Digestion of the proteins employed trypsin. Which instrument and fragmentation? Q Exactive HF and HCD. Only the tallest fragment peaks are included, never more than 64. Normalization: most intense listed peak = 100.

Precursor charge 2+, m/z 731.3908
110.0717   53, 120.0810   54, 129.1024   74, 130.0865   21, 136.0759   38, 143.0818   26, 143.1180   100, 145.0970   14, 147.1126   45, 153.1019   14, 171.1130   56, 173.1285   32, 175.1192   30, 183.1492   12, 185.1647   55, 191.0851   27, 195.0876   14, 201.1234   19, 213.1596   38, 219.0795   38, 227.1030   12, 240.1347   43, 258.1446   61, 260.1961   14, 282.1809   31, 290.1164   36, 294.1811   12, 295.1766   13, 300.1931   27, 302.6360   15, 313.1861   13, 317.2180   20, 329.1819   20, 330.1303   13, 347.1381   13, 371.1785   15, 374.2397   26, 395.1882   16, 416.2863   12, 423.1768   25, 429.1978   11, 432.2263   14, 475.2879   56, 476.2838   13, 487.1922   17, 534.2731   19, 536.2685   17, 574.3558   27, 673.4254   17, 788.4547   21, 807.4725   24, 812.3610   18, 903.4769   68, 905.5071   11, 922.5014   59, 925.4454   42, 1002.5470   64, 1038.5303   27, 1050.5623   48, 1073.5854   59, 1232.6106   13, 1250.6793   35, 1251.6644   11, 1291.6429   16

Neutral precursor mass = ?
The calculation (m/z − 1.00728) × 2 returns 1460.767 Da.

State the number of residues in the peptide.
14 amino acid residues.

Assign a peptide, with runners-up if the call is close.
GISMAVDDVVTNLK
Confidence: 0.99

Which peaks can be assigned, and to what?
147.1126,y1
260.1961,y2
374.2397,y3
475.2879,y4
574.3558,y5
673.4254,y6
788.4547,y7
903.4769,y8
1002.5470,y9
1073.5854,y10
171.1130,b2
258.1446,b3
129.1024,y1-18
130.0865,y1-17
153.1019,b2-18
240.1347,b3-18
371.1785,b4-18
143.1180,a2
282.1809,internal VVT-18
290.1164,internal SMA
300.1931,internal VVT
329.1819,internal TNL
330.1303,internal VDD
429.1978,internal VDDV

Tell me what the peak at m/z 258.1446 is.
The annotation at m/z 258.1446 is b3, which stands for the first 3 residues (GIS), charge 1+.